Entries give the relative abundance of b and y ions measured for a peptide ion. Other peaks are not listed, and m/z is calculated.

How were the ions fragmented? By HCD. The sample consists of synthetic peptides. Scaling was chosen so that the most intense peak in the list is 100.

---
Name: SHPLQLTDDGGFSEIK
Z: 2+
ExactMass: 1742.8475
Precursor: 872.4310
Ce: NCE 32
peaks:
- [147.113, 7.0, "y1"]
- [225.098, 100.0, "b2"]
- [260.197, 10.5, "y2"]
- [322.151, 6.5, "b3"]
- [389.239, 2.0, "y3"]
- [435.235, 6.8, "b4"]
- [476.271, 7.7, "y4"]
- [534.746, 0.8, "y10^2"]
- [563.294, 7.6, "b5"]
- [591.288, 1.2, "y11^2"]
- [623.340, 3.8, "y5"]
- [655.317, 1.6, "y12^2"]
- [676.378, 4.3, "b6"]
- [678.315, 1.4, "b13^2"]
- [680.361, 3.7, "y6"]
- [737.383, 20.3, "y7"]
- [742.836, 1.0, "b14^2"]
- [760.386, 18.5, "y14^2"]
- [828.915, 1.8, "y15^2"]
- [852.410, 12.8, "y8"]
- [892.452, 1.5, "b8"]
- [967.437, 11.1, "y9"]
- [1007.479, 2.0, "b9"]
- [1064.501, 1.0, "b10"]
- [1068.484, 26.0, "y10"]
- [1121.522, 4.1, "b11"]
- [1181.568, 21.6, "y11"]
- [1268.591, 2.0, "b12"]
- [1309.627, 12.1, "y12"]
- [1355.623, 2.2, "b13"]
- [1422.711, 8.3, "y13"]
- [1484.665, 4.3, "b14"]
- [1519.764, 58.3, "y14"]
- [1597.749, 1.2, "b15"]

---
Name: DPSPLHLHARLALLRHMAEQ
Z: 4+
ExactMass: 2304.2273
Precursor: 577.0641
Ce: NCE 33
peaks:
- [147.076, 100.0, "y1"]
- [213.087, 19.6, "b2"]
- [300.119, 12.9, "b3"]
- [599.334, 24.9, "y15^3"]
- [610.020, 3.7, "b16^3"]
- [619.344, 5.0, "b11^2"]
- [653.700, 4.5, "b17^3"]
- [669.377, 48.6, "y11^2"]
- [669.379, 48.6, "y17^3"]
- [677.379, 3.9, "b18^3"]
- [698.390, 32.3, "y18^3"]
- [711.404, 6.3, "b13^2"]
- [720.393, 10.0, "b19^3"]
- [773.425, 14.5, "y13^2"]
- [829.967, 11.1, "y14^2"]
- [898.497, 13.4, "y15^2"]

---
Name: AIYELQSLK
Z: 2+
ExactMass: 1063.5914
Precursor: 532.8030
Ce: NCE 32
peaks:
- [147.113, 40.9, "y1"]
- [185.128, 36.2, "b2"]
- [260.197, 8.4, "y2"]
- [347.229, 9.3, "y3"]
- [359.211, 5.3, "y6^2"]
- [440.742, 8.0, "y7^2"]
- [475.287, 10.7, "y4"]
- [477.234, 6.9, "b4"]
- [588.372, 30.0, "y5"]
- [590.318, 6.3, "b5"]
- [717.414, 29.3, "y6"]
- [880.477, 100.0, "y7"]

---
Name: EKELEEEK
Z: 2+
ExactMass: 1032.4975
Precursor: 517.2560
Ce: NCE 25
peaks:
- [258.145, 12.0, "b2"]
- [276.155, 48.1, "y2"]
- [387.187, 13.9, "b3"]
- [405.198, 12.4, "y3"]
- [452.735, 15.3, "y7^2"]
- [534.241, 17.8, "y4"]
- [647.325, 51.8, "y5"]
- [776.367, 100.0, "y6"]

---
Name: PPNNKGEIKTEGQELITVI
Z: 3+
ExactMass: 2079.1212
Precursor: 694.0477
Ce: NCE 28
peaks:
- [132.102, 21.0, "y1"]
- [195.113, 2.6, "b2"]
- [231.170, 29.4, "y2"]
- [309.156, 1.4, "b3"]
- [332.218, 7.2, "y3"]
- [425.725, 1.7, "b8^2"]
- [489.772, 4.2, "b9^2"]
- [551.294, 5.3, "b5"]
- [604.817, 4.2, "b11^2"]
- [633.328, 2.0, "b12^2"]
- [697.357, 11.6, "b13^2"]
- [737.358, 4.3, "b7"]
- [761.878, 56.7, "b14^2"]
- [818.420, 100.0, "b15^2"]
- [850.442, 5.9, "b8"]
- [874.963, 56.0, "b16^2"]
- [925.486, 57.9, "b17^2"]
- [943.515, 1.6, "y17^2"]
- [975.021, 18.5, "b18^2"]
- [978.537, 3.0, "b9"]

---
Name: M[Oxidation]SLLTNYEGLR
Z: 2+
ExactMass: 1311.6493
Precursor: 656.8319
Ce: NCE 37
peaks:
- [175.119, 100.0, "y1"]
- [235.075, 41.2, "b2"]
- [345.224, 35.9, "y3"]
- [348.159, 48.6, "b3"]
- [474.267, 23.4, "y4"]
- [751.373, 34.3, "y6"]
- [852.421, 73.7, "y7"]
- [965.505, 59.4, "y8"]
- [1078.589, 29.3, "y9"]

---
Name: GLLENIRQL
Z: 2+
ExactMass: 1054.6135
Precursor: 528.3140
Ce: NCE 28
peaks:
- [171.113, 38.1, "b2"]
- [260.160, 2.8, "y2"]
- [284.197, 100.0, "b3"]
- [413.239, 2.7, "b4"]
- [416.262, 28.1, "y3"]
- [443.261, 16.3, "y7^2"]
- [529.346, 14.9, "y4"]
- [640.366, 2.5, "b6"]
- [643.389, 64.7, "y5"]
- [772.431, 90.8, "y6"]
- [796.468, 9.5, "b7"]
- [885.515, 47.0, "y7"]
- [924.526, 3.7, "b8"]